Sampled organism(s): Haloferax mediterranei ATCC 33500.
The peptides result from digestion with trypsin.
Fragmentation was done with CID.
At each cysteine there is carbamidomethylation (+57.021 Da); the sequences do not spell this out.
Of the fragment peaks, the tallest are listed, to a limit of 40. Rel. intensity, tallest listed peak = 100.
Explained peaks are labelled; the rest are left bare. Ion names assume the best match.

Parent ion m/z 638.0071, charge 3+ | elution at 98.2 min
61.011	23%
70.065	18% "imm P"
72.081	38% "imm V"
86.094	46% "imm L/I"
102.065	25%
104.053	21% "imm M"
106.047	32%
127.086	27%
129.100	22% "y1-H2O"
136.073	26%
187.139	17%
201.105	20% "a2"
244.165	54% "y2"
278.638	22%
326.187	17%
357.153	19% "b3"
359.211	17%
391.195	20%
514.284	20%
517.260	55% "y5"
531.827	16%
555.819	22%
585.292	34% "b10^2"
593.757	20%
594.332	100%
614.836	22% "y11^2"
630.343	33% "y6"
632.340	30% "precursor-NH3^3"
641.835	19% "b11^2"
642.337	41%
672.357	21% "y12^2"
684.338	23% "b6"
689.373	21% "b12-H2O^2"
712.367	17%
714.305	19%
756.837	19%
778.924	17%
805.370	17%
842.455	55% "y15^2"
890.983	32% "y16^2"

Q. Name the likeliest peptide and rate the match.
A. MPQVLDKVEEILGSEPK - 99%

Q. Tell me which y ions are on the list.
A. y2, y5, y6, y11, y12, y15 and y16.

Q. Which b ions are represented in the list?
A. b3, b6, b10 and b11.